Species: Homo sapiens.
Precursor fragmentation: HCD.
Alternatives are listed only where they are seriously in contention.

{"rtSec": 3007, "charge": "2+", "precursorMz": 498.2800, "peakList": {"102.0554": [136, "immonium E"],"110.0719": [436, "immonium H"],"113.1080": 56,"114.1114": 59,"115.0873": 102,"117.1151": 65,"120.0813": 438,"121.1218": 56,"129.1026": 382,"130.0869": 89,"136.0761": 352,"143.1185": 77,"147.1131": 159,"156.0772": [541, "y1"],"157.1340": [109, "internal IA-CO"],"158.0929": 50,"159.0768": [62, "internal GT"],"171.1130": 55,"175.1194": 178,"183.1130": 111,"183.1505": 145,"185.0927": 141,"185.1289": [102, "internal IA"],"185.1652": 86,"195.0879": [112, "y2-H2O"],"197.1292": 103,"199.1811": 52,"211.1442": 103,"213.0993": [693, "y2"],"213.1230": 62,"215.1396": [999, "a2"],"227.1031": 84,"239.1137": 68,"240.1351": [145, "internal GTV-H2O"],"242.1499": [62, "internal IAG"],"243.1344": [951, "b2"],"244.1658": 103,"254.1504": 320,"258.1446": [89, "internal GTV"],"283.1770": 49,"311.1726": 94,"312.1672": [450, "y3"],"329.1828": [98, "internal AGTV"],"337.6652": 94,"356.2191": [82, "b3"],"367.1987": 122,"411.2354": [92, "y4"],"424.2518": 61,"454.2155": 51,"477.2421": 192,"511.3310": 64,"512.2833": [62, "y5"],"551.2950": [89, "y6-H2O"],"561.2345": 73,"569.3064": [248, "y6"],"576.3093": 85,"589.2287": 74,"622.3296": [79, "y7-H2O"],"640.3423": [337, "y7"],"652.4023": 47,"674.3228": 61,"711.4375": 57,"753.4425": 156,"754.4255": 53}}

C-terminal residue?
Residue: histidine (H).

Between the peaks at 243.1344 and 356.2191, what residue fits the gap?
The gap equals 113.0847 and corresponds to leucine or isoleucine (L/I), which has a residue mass of 113.0841.

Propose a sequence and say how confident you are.
LEIAGTVVGH (0.99)

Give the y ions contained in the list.
y1, y2, y3, y4, y5, y6 and y7.

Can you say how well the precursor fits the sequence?
Calculated m/z 498.2796 implies an error of +0.7 ppm.